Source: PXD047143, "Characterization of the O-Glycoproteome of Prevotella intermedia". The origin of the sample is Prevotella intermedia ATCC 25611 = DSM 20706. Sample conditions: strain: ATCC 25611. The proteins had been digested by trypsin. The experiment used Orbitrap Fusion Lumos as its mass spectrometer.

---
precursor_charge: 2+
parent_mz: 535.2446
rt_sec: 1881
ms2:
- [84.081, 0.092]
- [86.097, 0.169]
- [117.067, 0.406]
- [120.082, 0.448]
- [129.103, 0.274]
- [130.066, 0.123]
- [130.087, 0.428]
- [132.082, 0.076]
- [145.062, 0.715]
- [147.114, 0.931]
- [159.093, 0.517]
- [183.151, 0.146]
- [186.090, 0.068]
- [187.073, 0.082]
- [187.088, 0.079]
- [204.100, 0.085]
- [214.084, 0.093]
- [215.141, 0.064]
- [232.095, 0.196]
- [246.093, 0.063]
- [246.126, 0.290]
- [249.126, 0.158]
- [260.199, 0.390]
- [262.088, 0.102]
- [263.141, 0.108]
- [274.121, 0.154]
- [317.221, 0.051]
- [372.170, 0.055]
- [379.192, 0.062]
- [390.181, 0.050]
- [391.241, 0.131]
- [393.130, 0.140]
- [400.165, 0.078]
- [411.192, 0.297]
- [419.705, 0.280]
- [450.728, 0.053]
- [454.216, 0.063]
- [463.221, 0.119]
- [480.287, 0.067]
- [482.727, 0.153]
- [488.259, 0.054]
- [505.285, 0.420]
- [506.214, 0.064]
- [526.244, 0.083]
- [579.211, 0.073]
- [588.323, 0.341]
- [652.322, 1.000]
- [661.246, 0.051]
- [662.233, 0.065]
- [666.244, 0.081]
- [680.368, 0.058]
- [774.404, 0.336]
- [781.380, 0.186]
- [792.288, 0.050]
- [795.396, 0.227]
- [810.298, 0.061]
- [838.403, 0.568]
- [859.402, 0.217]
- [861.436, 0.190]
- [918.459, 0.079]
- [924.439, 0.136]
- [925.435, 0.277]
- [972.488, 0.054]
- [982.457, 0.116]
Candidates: {"SGSWM(+15.99)NMIK": 0.99}
Modified residues: oxidation on M5 | Theoretical neutral mass: 1068.4732 Da | Mass error: +1.3 ppm | Intensity explained: 79% | Backbone bonds with an ion: 8 of 8 | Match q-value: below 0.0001 | Observed mass: 1068.475 Da
Peak annotations:
84.081: imm(K-NH3)
86.097: imm(L/I)
117.067: a2
129.103: y1-H2O
130.087: y1-NH3
145.062: b2
147.114: y1
159.093: imm(W)
204.100: a3
214.084: b3-H2O
232.095: b3
246.093: internal-NM
246.126: internal-SW-CO
260.199: y2
262.088: internal-M(+15.99)N
274.121: internal-SW
391.241: y3
393.130: internal-M(+15.99)NM
400.165: b4-H2O
411.192: y6-NH3²⁺
419.705: y6²⁺
454.216: y7-H2O²⁺
463.221: y7²⁺
482.727: y8-H2O²⁺
488.259: y4-NH3
505.285: y4
506.214: internal-M(+15.99)NMI
526.244: parent-H2O²⁺
579.211: internal-WM(+15.99)NM
588.323: y5-CH4SO
652.322: y5
661.246: b6-H2O
662.233: b6-NH3
774.404: y6-CH4SO
792.288: b7-H2O
810.298: b7
838.403: y6
861.436: y7-CH4SO
918.459: y8-CH4SO
925.435: y7
982.457: y8